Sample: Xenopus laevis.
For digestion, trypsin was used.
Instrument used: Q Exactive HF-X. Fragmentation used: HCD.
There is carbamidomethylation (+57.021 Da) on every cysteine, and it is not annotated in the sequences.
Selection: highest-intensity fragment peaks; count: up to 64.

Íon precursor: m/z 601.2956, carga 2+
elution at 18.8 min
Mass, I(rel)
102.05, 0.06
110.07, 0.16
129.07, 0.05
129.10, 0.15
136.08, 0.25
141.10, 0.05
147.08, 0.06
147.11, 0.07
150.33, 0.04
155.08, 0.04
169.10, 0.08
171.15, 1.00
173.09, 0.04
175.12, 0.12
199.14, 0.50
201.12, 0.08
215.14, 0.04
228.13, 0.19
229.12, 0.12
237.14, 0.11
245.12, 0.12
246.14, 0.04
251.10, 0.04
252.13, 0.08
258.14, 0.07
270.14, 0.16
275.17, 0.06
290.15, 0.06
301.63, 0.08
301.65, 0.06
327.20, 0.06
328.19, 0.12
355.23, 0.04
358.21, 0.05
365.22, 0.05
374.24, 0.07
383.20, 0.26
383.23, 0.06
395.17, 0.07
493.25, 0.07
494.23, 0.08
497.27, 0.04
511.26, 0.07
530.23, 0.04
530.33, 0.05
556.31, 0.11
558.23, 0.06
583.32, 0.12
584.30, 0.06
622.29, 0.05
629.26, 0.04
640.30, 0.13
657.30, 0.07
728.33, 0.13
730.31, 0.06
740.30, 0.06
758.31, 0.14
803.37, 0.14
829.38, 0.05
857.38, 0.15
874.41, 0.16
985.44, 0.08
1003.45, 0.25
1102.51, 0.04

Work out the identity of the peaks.
y1 +Q at 147.08, y2 +V at 246.14, y3 +H at 383.20, y4 +Q at 511.26, y5 +E at 640.30, y6 +Y at 803.37, y7 +A at 874.41, y8 +E at 1003.45, y9 +V at 1102.51, b2 +VV at 199.14, b3 +E at 328.19, y1-H2O at 129.07, y2-H2O at 228.13, y2-NH3 at 229.12, y4-H2O at 493.25, y4-NH3 at 494.23, y5-H2O at 622.29, y7-NH3 at 857.38, y8-H2O at 985.44, a2 at 171.15, HV internal at 237.14, EQH internal at 395.17, YEQH internal at 558.23, imm E at 102.05, imm H at 110.07, imm Y at 136.08

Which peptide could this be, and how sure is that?
VVEAYEQHVQ (prob. 99%)

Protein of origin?
Fetuin-B (hrg.L, A0A1L8G9Z5), residues 60 to 69 (other genes whose proteins hold it: 1).

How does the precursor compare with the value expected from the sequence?
By calculation the m/z is 601.2960, which means an error of -0.7 ppm.